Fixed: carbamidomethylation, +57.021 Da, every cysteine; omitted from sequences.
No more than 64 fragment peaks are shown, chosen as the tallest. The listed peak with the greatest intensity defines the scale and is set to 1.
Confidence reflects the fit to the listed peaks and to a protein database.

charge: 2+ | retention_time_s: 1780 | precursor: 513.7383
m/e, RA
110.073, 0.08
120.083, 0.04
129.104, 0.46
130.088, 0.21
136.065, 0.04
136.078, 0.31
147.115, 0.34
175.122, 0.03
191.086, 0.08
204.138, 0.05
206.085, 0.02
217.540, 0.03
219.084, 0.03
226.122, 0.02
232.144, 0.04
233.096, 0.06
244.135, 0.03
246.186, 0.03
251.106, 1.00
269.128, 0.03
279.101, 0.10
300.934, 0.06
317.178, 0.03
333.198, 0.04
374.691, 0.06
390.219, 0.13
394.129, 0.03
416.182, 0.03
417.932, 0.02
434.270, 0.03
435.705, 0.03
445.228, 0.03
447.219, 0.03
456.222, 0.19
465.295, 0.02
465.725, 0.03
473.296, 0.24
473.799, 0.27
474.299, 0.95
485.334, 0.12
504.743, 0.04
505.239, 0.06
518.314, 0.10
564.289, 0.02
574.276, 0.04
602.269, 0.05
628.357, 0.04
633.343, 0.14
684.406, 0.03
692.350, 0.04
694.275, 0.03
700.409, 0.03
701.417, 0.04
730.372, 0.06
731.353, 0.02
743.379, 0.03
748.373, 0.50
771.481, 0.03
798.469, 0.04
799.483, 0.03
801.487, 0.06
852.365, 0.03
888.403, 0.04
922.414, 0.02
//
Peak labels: 147.115 -> y1, 333.198 -> y2, 390.219 -> y3, 518.314 -> y4, 633.343 -> y5, 317.178 -> y5²⁺, 748.373 -> y6, 374.691 -> y6²⁺, 456.222 -> y7²⁺, 279.101 -> b2, 394.129 -> b3, 694.275 -> b6, 129.104 -> y1-H2O, 130.088 -> y1-NH3, 447.219 -> y7-H2O²⁺, 251.106 -> a2, 416.182 -> internal DDKG, 136.078 -> immonium Y
Candidate: DYDDKGWK
Posterior probability: 99%
Monoisotopic mass: 1025.4454 Da
Error: +16.2 ppm
Explained intensity: 54%
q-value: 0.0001
Source protein: Extracellular electron transfer flavoprotein PplA (pplA, A0AAW9K6Z1)
Neutral mass: 1025.462 Da

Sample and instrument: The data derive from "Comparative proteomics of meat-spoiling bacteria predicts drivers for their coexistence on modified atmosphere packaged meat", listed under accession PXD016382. Conditions of this sample: material: bacterial cells; medium: meat simulation medium; time: exponential growth phase. Proteins were subjected to digestion with trypsin. Fragment spectra were generated by HCD and measured on Q Exactive HF-X.